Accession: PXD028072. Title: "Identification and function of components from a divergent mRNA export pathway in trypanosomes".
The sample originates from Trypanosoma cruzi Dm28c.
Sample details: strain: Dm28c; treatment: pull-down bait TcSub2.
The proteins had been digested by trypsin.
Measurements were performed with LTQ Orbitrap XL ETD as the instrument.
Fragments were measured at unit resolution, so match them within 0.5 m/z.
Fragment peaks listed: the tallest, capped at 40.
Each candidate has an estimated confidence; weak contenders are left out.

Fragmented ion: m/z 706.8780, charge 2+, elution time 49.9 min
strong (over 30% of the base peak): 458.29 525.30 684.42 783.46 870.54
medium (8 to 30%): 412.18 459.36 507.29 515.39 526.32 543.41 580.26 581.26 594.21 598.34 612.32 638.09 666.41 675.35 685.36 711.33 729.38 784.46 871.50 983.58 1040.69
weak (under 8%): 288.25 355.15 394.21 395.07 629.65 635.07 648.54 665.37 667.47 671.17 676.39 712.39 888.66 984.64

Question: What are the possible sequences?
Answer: SGGGGGGLSVPEAVLR (confidence 99%)

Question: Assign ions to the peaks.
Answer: y8 870.54; y6 684.42; b8-H2O 525.30; y7 783.46; y4 458.29; y8 isotope 871.50; b10-H2O 711.33; b9-H2O 612.32; y7 isotope 784.46; b8 543.41; y6 isotope 685.36; b10 729.38; b7-H2O 412.18; y10 1040.69; y4 isotope 459.36; b8-H2O isotope 526.32; y6-H2O 666.41; y9 983.58; b6-H2O 355.15; y14++ 635.07; y2 288.25; y9 isotope 984.64

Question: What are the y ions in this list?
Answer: y2, y4, y6, y7, y8, y9, y10 and y14.

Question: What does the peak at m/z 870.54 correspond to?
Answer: The peak at m/z 870.54 is y8: the last 8 residues (SVPEAVLR), charge 1+.

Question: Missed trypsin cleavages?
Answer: No.